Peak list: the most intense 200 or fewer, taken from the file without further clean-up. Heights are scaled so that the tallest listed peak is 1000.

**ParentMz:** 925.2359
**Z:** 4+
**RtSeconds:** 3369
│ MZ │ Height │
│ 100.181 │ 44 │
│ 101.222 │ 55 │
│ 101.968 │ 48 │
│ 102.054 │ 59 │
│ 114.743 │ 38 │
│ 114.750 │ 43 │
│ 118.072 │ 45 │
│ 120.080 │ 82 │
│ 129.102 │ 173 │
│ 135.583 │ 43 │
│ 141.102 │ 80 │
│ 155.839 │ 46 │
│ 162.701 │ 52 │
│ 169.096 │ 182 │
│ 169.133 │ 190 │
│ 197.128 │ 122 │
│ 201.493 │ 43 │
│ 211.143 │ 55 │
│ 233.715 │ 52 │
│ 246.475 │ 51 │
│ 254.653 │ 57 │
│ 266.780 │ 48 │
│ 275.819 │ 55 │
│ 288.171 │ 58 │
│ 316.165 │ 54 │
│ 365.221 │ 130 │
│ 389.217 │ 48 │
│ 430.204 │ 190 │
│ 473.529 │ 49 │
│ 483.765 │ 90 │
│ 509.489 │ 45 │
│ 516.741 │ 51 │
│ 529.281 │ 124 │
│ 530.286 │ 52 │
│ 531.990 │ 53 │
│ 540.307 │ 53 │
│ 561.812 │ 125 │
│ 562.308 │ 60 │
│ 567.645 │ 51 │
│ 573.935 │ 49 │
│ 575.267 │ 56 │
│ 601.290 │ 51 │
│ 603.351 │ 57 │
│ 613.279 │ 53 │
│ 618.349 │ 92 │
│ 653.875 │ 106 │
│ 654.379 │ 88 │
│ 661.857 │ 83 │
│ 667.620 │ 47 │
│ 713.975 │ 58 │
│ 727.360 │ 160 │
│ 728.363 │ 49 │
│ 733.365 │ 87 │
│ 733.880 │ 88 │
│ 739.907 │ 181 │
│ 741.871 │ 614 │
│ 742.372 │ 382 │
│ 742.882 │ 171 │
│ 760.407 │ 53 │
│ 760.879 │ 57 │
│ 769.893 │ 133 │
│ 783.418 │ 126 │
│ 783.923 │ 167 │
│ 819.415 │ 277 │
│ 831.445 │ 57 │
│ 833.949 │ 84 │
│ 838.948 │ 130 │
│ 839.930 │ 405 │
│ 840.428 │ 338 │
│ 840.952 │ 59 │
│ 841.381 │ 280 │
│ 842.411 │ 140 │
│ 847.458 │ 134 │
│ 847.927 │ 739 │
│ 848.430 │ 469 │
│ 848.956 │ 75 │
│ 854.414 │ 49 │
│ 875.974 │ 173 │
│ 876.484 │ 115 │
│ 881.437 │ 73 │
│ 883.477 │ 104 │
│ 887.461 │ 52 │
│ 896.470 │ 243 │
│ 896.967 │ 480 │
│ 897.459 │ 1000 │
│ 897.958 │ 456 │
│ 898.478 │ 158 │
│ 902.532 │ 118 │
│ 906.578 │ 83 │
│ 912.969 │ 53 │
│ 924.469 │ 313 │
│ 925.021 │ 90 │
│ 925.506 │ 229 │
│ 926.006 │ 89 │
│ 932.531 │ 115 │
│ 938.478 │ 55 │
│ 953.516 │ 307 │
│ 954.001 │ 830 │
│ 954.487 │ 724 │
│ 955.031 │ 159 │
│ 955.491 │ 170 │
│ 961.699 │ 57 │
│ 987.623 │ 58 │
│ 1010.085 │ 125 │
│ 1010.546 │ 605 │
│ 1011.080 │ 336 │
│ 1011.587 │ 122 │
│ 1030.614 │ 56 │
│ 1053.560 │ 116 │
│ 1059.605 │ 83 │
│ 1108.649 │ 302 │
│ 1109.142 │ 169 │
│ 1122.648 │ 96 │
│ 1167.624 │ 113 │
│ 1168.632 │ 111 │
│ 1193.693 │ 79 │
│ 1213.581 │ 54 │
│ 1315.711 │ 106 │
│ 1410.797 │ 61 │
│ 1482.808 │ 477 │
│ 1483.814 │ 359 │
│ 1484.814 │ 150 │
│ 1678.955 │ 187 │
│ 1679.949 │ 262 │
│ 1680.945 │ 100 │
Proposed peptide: GVPLYRHIADLAGN(deam)SEVILPVPAFNVINGGSHAGNK
ID confidence: probable
Formula: C166H261N47O49 | Monoisotopic mass: 3696.9376 Da | Explained intensity: 53% | From protein: Alpha-enolase (ENO1, P06733) | Protein positions: 127-162 | Taxon: Homo sapiens | Order not fixed by the main ion series: G1-D10, G13-S15, P20-V21, P22-N25, G29-H32, A33-K36
Fragment assignments:
b17++ 897.459
b18++ 954.001
b16++ 847.927
y10+ 954.487
y15++ 741.871
b19++ 1010.546
y18++ iso1 896.967
b16++ iso1 848.430
b17++ iso1 897.958
y17++ 839.930
y15++ iso1 742.372
y17++ iso1 840.428
y9+ 841.381
y18++ 896.470
int. VP-CO 169.133
int. PA 169.096
a2+ 129.102
y10+ iso1 955.491
b15++ iso1 783.923
y8+ 727.360
int. PVPA 365.221
b15++ 783.418
b10++ 561.812
int. PAFNV 529.281
int. VP 197.128
y11+ 1053.560
b12++ 653.875
b11++ 618.349
b12++ iso1 654.379
y15-NH3++ 733.365
Imm-F 120.080
int. PA-CO 141.102
b10++ iso1 562.308
Imm-E 102.054
int. PL 211.143
int. PAF 316.165
y18-H2O++ 887.461
int. PAFNV iso1 530.286
y8+ iso1 728.363
y4+ 389.217

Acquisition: The sample was taken from Homo sapiens. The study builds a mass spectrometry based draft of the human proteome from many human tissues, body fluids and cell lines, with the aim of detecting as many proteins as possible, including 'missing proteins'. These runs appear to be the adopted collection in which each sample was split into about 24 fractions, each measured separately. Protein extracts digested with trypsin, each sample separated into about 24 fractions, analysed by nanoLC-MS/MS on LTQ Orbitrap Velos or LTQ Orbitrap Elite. Enzyme used for proteolysis: trypsin. Tandem mass spectra were obtained by HCD.